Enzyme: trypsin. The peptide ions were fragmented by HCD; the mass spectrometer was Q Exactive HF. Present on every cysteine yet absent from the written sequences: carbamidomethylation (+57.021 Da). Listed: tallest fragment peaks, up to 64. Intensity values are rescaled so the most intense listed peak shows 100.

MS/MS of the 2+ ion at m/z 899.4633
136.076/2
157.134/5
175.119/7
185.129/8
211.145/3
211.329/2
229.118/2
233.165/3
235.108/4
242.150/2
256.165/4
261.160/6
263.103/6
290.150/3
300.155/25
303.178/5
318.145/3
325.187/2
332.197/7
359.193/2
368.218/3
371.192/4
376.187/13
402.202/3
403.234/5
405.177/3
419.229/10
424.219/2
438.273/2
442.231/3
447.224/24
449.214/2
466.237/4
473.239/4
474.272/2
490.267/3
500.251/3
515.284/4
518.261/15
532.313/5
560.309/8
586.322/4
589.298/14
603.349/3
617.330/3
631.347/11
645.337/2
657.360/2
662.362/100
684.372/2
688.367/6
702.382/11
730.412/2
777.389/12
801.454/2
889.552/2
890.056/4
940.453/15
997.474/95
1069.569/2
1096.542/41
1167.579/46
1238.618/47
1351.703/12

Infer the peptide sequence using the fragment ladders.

With m/z 899.4633 and charge 2+, the precursor has a neutral mass of 1796.912 Da.

y series, read from the C-terminus, starting from water plus a proton (19.018):
y1 175.119: +156.101 = R
y 303.178: +128.059 = tentatively Q, or A + G, order unknown
y 466.237: +163.059 = Y
y 662.362: +196.125 = tentatively P + V, order unknown
y 777.389: +115.027 = D
y 940.453: +163.064 = Y
y 997.474: +57.021 = G
y 1096.542: +99.068 = V
y 1167.579: +71.037 = A
y 1238.618: +71.039 = A
y 1351.703: +113.085 = L/I
Final y -> MH+: 446.22 = residues left unassigned

b ladder from the N-terminus, baseline proton = 1.007:
b2 185.129: +184.122 = tentatively A + L/I, order unknown
b3 300.155: +115.026 = D
b4 447.224: +147.069 = F
b5 560.309: +113.085 = L/I
b6 631.347: +71.038 = A
b7 702.382: +71.035 = A
b8 801.454: +99.072 = V

What the steps support is [184.122]DFLAAVGYD[196.125]Y[128.059]R; they leave the rest open. Mass does not tell L from I, so L stands for either.

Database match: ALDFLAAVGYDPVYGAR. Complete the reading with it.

The gap of 184.122 is AL, calculated 184.121.
The gap of 196.125 is PV, calculated 196.121.
The gap of 128.059 is GA, calculated 128.059.
Calculated mass 1796.910 Da; observed 1796.912 Da.

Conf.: 99%
Fragment matches: {"y(1)+": 175.119, "y(3)+": 303.178, "y(4)+": 466.237, "y(6)+": 662.362, "y(7)+": 777.389, "y(8)+": 940.453, "y(9)+": 997.474, "y(10)+": 1096.542, "y(11)+": 1167.579, "y(12)+": 1238.618, "y(13)+": 1351.703, "b(2)+": 185.129, "b(3)+": 300.155, "b(4)+": 447.224, "b(5)+": 560.309, "b(6)+": 631.347, "b(7)+": 702.382, "b(8)+": 801.454, "y(4)-NH3+": 449.214, "y(6)-NH3+": 645.337, "b(7)-H2O+": 684.372, "a(2)+": 157.134, "a(4)+": 419.229, "a(5)+": 532.313, "a(6)+": 603.349, "internal-LD": 229.118, "internal-FL-CO": 233.165, "internal-DF-CO": 235.108, "internal-AAV": 242.150, "internal-LAA": 256.165, "internal-FL": 261.160, "internal-DF": 263.103, "internal-FLA": 332.197, "internal-LDF": 376.187, "internal-FLAA": 403.234, "Y immonium": 136.076}